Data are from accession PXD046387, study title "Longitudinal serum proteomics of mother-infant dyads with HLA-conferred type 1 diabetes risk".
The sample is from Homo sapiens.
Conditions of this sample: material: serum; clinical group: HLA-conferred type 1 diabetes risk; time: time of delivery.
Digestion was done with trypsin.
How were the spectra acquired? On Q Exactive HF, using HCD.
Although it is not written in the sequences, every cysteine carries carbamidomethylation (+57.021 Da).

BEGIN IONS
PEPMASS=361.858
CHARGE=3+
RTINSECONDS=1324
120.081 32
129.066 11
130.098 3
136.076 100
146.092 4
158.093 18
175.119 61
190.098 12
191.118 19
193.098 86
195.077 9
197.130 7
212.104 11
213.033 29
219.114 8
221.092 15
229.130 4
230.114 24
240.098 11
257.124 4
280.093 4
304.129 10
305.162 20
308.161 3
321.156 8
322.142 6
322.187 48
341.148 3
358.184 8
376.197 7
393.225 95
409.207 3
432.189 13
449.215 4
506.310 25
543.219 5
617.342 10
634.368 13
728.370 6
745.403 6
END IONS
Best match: GYTQQLAFR [99%]
Modifications: none
Elemental formula: C49H74N14O14
Bonds covered: 7 of 8
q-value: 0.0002
Interpreted peaks:
Y immonium 136.076
y3 393.225
a2 193.098
y1 175.119
y2 322.187
F immonium 120.081
y4 506.310
TQ internal 230.114
y2-NH3 305.162
AF-CO internal 191.118
y1-NH3 158.093
b2 221.092
y5 634.368
b4-H2O 432.189
TQ-H2O internal 212.104
b3-H2O 304.129
y5-NH3 617.342
AF internal 219.114
y3-NH3 376.197
b3 322.142
y6-NH3 745.403
QQ-CO internal 229.130
QQ internal 257.124